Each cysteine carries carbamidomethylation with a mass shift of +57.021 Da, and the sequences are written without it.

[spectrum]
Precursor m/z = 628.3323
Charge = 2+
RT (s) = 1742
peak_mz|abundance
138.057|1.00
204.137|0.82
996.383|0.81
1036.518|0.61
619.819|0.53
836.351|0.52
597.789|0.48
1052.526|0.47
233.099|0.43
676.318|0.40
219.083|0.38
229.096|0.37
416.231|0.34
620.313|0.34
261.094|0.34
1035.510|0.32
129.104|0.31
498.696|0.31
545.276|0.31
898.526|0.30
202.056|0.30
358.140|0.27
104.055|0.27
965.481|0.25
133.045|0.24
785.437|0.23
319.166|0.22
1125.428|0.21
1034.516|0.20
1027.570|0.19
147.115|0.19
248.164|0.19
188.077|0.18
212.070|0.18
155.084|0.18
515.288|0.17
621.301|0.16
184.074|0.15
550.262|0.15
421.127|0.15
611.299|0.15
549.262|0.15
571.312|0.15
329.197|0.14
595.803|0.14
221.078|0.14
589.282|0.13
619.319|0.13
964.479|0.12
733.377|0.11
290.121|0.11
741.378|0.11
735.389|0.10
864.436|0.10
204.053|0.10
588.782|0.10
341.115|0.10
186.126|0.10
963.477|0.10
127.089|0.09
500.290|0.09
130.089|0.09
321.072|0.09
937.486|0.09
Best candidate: NNELNRPVDGK [firm]
Elemental formula: C51H86N18O19
Calculated mass: 1254.6317 Da
Error: +14.6 ppm
Bonds covered: 8 of 10
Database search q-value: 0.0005
Order not shown by the fragments: N5-R6, P7-V8
Marked peaks:
m/z 129.104: y1-H2O
m/z 130.089: y1-NH3
m/z 147.115: y1
m/z 186.126: y2-H2O
m/z 204.137: y2
m/z 212.070: b2-NH3
m/z 229.096: b2
m/z 319.166: y3
m/z 341.115: b3-NH3
m/z 358.140: b3
m/z 515.288: y5
m/z 571.312: y10^2+
m/z 619.319: precursor-H2O^2+
m/z 619.819: precursor-NH3^2+
m/z 741.378: b6
m/z 785.437: y7
m/z 898.526: y8
m/z 1027.570: y9
m/z 1034.516: b9-H2O
m/z 1035.510: b9-NH3
m/z 1052.526: b9

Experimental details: Sample details: material: bacterial cells; medium: meat simulation medium; time: exponential growth phase. Digestion of the proteins employed trypsin. Instrument: Q Exactive HF-X (fragmentation by HCD).